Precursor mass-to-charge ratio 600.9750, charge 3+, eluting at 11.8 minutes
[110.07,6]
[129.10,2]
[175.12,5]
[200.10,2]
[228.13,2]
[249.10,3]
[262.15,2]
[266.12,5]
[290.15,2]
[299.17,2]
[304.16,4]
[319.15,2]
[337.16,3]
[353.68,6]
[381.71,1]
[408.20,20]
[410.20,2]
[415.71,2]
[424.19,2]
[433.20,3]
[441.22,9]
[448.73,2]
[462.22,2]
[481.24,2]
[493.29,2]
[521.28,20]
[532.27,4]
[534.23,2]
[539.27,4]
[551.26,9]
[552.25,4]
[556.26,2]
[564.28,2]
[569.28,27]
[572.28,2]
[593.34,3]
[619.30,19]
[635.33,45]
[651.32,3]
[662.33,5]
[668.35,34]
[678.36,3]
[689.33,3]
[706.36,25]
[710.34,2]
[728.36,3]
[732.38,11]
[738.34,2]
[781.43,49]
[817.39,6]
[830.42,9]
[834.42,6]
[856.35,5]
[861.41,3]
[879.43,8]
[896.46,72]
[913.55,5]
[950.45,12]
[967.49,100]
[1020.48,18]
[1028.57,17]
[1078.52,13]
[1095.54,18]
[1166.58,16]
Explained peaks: 175.12 (y1 +R) | 304.16 (y2 +E) | 441.22 (y3 +H) | 569.28 (y4 +Q) | 668.35 (y5 +V) | 781.43 (y6 +L) | 896.46 (y7 +D) | 448.73 (y7²⁺) | 967.49 (y8 +A) | 1095.54 (y9 +Q) | 1166.58 (y10 +A) | 266.12 (b2 +HQ) | 337.16 (b3 +A) | 408.20 (b4 +A) | 521.28 (b5 +L) | 635.33 (b6 +N) | 706.36 (b7 +A) | 353.68 (b7²⁺) | 834.42 (b8 +Q) | 1020.48 (b10 +AD) | 424.19 (y3-NH3) | 551.26 (y4-H2O) | 552.25 (y4-NH3) | 651.32 (y5-NH3) | 879.43 (y7-NH3) | 1078.52 (y9-NH3) | 539.27 (y9-H2O²⁺) | 249.10 (b2-NH3) | 319.15 (b3-H2O) | 689.33 (b7-NH3) | 817.39 (b8-NH3) | 200.10 (internal-QA) | 228.13 (internal-LN) | 299.17 (internal-ALN) | 110.07 (imm. H)
Possible sequences: {"HQAALNAQADLVQHER": "high, 99%"}
Error: +0.3 ppm | Backbone bonds with an ion: 14 of 15 | Order taken from the database: H1-Q2

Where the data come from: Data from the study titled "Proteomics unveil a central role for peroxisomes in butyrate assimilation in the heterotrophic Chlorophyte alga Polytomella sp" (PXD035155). The origin of the sample is Polytomella sp. SAG 198.80. Recorded for this sample: strain: SAG 198.80; material: cells; medium: HAP medium with acetate (1 gC/L); time: exponential growth phase. The protein sample was treated with trypsin for digestion. Data acquired on Q Exactive HF.